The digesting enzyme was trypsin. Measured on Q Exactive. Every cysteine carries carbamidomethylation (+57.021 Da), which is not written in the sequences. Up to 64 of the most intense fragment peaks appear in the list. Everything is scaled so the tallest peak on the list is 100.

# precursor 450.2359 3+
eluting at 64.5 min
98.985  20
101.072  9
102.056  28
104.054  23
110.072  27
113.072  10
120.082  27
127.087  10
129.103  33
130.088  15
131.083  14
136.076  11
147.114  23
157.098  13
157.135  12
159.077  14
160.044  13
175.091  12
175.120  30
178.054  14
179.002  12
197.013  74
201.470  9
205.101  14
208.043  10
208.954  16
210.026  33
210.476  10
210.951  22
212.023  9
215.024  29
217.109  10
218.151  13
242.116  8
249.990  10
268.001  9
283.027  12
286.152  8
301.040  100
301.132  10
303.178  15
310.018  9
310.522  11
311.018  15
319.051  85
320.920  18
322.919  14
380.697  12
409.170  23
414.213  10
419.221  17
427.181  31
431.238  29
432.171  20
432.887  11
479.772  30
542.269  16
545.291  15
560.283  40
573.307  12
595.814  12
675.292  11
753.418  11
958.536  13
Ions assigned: y1 +K at 147.114 | y2 +A at 218.151 | y9 at 958.536 | y9²⁺ at 479.772 | y10²⁺ +M at 545.291 | y11²⁺ +T at 595.814 | b2 +GT at 159.077 | y1-H2O at 129.103 | y1-NH3 at 130.088 | b3-H2O at 242.116 | a2 at 131.083 | E immonium at 102.056 | M immonium at 104.054
Proposed peptides:
1) GTTMAGIVRDEAK | probable
Monoisotopic mass: 1347.6816 Da; Intensity explained: 19%
Probably mixed in: MYHVSGLEQQR, charge 3, m/z 449.89; its peaks: y1 at 175.120 | y2 at 303.178 | y3 at 431.238 | b3 at 432.171 | y4 at 560.283 | b6 at 675.292